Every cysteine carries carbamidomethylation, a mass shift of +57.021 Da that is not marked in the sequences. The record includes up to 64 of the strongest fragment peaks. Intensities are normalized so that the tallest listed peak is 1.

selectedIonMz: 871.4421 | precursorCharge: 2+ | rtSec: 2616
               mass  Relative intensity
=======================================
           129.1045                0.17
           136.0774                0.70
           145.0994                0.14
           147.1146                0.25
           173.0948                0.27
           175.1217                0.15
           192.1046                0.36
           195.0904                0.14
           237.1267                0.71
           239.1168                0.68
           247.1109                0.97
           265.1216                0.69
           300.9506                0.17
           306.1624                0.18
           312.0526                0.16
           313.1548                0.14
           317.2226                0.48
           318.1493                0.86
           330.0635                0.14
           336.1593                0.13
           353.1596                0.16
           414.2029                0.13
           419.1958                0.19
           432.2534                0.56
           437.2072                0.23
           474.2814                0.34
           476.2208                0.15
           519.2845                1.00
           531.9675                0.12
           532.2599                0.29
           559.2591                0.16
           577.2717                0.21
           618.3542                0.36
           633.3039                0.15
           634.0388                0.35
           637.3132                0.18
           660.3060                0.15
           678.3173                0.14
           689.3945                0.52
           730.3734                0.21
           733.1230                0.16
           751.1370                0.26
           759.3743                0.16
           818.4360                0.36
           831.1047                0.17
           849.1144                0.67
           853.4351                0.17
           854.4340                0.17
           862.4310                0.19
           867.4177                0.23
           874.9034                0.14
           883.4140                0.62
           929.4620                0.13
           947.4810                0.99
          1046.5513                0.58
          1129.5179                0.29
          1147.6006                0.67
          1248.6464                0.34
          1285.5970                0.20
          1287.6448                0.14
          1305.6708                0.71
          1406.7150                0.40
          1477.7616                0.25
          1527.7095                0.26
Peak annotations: 147.11 -> y(1) +K; 317.22 -> y(3) +GL; 432.25 -> y(4) +N[Deamidated]; 519.28 -> y(5) +S; 618.35 -> y(6) +V; 689.39 -> y(7) +A; 818.44 -> y(8) +E; 947.48 -> y(9) +E; 1046.55 -> y(10) +V; 1147.60 -> y(11) +T; 1248.65 -> y(12) +T; 1305.67 -> y(13) +G; 1406.72 -> y(14) +T; 1477.76 -> y(15) +A; 265.12 -> b(2) +YT; 336.16 -> b(3) +A; 437.21 -> b(4) +T; 129.10 -> y(1)-H2O; 929.46 -> y(9)-H2O; 730.37 -> y(15)-H2O++; 247.11 -> b(2)-H2O; 318.15 -> b(3)-H2O; 419.20 -> b(4)-H2O; 476.22 -> b(5)-H2O; 577.27 -> b(6)-H2O; 678.32 -> b(7)-H2O; 237.13 -> a(2); 862.43 -> parent-H2O++; 145.10 -> internal-TA-CO; 173.09 -> internal-TA; 136.08 -> immonium Y
Call: YTATGTTVEEAVSN[Deamidated]GLK (prob. 0.99)
Calculated monoisotopic mass: 1740.8418 Da; Precursor mass error: +16.0 ppm; Explained intensity: 64%; Backbone bonds with an ion: 14 of 16; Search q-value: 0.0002; Source protein: RNA-binding protein KhpB (jag, A0AAW9K8E4); Protein positions: 4-20; Taxon: Carnobacterium maltaromaticum; Neutral mass: 1740.870 Da

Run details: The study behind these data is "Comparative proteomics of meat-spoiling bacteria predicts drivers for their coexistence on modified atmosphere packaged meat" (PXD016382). Conditions of this sample: material: bacterial cells; medium: meat simulation medium; time: exponential growth phase. The digesting enzyme was trypsin. The instrument in this experiment was Q Exactive HF-X; ions were fragmented by HCD.